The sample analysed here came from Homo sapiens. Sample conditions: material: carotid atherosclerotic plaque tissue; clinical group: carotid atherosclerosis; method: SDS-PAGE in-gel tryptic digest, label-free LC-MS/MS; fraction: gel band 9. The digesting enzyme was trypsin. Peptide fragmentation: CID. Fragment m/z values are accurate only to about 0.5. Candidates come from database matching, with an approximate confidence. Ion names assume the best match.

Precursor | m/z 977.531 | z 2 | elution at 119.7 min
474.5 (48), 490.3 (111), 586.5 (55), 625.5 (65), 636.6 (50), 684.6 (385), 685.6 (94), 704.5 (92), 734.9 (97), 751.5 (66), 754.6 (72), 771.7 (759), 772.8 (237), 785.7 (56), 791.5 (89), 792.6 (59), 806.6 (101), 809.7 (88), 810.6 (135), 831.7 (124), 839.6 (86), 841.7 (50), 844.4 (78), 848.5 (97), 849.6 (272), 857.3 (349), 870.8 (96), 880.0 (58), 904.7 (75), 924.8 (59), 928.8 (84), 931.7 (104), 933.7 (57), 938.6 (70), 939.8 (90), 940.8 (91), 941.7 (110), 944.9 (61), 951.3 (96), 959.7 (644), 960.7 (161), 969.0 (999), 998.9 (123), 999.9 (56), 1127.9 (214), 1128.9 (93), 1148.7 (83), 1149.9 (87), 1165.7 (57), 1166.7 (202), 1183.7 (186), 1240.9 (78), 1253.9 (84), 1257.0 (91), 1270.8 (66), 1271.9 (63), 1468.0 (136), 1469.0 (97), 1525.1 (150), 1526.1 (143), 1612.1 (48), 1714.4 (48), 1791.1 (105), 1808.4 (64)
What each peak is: y_4 = 474.5, y_6 +PL = 684.6, y_7 +S = 771.7, y_8 +V = 870.8, y_9 +Q = 998.9, y_10 +E = 1127.9, y_11 +Q[+0.9840] = 1257.0, y_13 +PN = 1468.0, y_13(2+) = 734.9, y_14 +G = 1525.1, y_15 +S = 1612.1, y_15(2+) = 806.6, y_16(2+) +T = 857.3, b_11 = 1183.7, b_12 +S = 1270.8, y_7-17 = 754.6, b_8-18 = 809.7, b_8-17 = 810.6, b_9-18 = 938.6, b_11-18 = 1165.7, b_11-17 = 1166.7, b_17-17 = 1791.1, precursor-18(2+) = 969.0, y_6 M+1 = 685.6, y_7 M+1 = 772.8, y_9 M+1 = 999.9, y_10 M+1 = 1128.9, b_12 M+1 = 1271.9, y_13 M+1 = 1469.0, y_14 M+1 = 1526.1
Best candidate: QLTSGPNQ[+0.9840]EQVSPLTLLK (confidence 0.65); else QLTSGPN[+0.9840]QEQVSPLTLLK (confidence 0.30)
The site of the modification is ambiguous.
Precursor neutral mass: 1953.047 Da